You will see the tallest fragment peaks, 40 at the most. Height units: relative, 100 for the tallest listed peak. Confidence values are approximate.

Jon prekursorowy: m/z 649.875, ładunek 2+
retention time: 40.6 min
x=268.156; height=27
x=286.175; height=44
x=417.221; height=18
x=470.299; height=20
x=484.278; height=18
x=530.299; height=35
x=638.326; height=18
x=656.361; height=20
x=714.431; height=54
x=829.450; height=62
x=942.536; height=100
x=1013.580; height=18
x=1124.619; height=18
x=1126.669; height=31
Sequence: TALAIDAIINQR
Estimated confidence: near certain
PTMs: none | Elemental formula: C56H99N17O18 | Matched intensity: 87% | Bonds covered: 9 of 11 | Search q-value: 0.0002 | Residues whose order the peaks leave open: T1-A2, N10-Q11
Peaks accounted for:
x=268.156; height=27; id=n/a
x=286.175; height=44; id=b3
x=417.221; height=18; id=y3
x=470.299; height=20; id=b5
x=484.278; height=18; id=n/a
x=530.299; height=35; id=y4
x=638.326; height=18; id=n/a
x=656.361; height=20; id=b7
x=714.431; height=54; id=y6
x=829.450; height=62; id=y7
x=942.536; height=100; id=y8
x=1013.580; height=18; id=y9
x=1124.619; height=18; id=b11
x=1126.669; height=31; id=y10

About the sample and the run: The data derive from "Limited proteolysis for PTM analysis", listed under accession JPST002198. A mycobacterial DNA-binding protein with a long lysine-rich intrinsically disordered region was analysed for post-translational modifications by limited trypsin proteolysis. The native mycobacterial protein was compared with a recombinant version expressed in E. coli, which lacked the lysine methylation. Proteins were subjected to digestion with trypsin. Spectrometer: TripleTOF 5600.